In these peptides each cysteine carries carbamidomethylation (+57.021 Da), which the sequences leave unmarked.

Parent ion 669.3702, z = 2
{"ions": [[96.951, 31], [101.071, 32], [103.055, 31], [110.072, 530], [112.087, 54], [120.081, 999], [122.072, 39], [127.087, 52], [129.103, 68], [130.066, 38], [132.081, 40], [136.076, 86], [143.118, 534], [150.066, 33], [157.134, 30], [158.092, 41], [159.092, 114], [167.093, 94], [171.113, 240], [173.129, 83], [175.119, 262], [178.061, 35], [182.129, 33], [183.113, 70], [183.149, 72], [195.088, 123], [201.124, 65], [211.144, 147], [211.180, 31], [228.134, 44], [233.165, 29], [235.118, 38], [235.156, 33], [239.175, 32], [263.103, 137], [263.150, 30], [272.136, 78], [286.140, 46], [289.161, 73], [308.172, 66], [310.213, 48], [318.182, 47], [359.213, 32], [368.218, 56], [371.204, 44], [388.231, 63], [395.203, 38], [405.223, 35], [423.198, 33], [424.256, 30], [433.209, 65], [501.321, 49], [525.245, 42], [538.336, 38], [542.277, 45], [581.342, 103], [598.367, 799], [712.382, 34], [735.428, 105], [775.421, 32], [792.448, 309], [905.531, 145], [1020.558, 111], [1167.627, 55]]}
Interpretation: GLFDLGHPLVNR
Match confidence: 0.99
Matched intensity: 80%
Observed mass: 1336.726 Da
Order not shown by the fragments: G1-L2, P8-L9
Matched peaks: y_1 at 175.119 | y_2 at 289.161 | y_3 at 388.231 | y_5 at 598.367 | y_6 at 735.428 | y_6++ at 368.218 | y_7 at 792.448 | y_8 at 905.531 | y_9 at 1020.558 | y_10 at 1167.627 | b_2 at 171.113 | b_3 at 318.182 | b_4 at 433.209 | y_1-NH3 at 158.092 | y_2-NH3 at 272.136 | y_3-NH3 at 371.204 | y_5-NH3 at 581.342 | y_7-NH3 at 775.421 | a_2 at 143.118 | GH-CO internal at 167.093 | PL-CO internal at 183.149 | GH internal at 195.088 | PL internal at 211.144 | HP internal at 235.118 | FD internal at 263.103 | DLG internal at 286.140 | LGH internal at 308.172 | PLV internal at 310.213 | LGHP internal at 405.223 | DLGH internal at 423.198 | PLVN internal at 424.256 | H immonium at 110.072 | R-NH3 immonium at 112.087 | F immonium at 120.081

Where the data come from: Proteins were digested with trypsin. Fragmentation mode: HCD.